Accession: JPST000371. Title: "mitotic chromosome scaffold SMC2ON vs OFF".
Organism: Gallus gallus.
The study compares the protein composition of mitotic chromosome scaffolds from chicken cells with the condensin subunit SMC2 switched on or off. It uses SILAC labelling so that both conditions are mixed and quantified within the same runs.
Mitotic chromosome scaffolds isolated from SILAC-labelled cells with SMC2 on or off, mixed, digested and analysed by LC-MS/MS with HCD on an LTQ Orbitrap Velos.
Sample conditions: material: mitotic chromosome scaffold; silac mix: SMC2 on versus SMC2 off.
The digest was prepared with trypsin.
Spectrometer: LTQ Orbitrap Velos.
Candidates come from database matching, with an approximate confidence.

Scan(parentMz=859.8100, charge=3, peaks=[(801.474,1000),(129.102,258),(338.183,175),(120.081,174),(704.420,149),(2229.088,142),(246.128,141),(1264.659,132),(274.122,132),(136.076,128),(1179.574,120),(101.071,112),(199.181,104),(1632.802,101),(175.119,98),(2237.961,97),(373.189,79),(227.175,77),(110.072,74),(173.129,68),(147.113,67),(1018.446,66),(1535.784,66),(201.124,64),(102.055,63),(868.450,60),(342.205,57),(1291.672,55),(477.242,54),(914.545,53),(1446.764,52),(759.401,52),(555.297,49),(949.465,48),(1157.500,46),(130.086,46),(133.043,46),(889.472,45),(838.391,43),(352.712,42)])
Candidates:
1. C[Carbamidomethyl]LVTVER[Label:13C(6)15N(4)]PALDISAQLPPPVQQK[Label:13C(6)15N(2)] (good)
Elemental formula: C101[13C]12H191N25[15N]6O34S | Theoretical neutral mass: 2576.4115 Da | Matched intensity: 54% | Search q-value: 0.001 | Species: Gallus gallus | Order not fixed by the main ion series: C1-L2, T4-R7, P8-D11, I12-A14, P18-K23
Peak identities: [(101.071, "Q immonium"), (102.055, "E immonium"), (133.043, "a1+"), (173.129, "internal-VT-CO"), (201.124, "internal-VT"), (246.128, "a2+"), (274.122, "b2+"), (342.205, "internal-LDI"), (352.712, "y6++"), (373.189, "b3+"), (555.297, "b5-H2O+"), (704.420, "y6+"), (759.401, "b14-H2O++"), (801.474, "y7+"), (868.450, "b7+"), (914.545, "y8+"), (1264.659, "b11+"), (1446.764, "b13-H2O+"), (1535.784, "b14+")]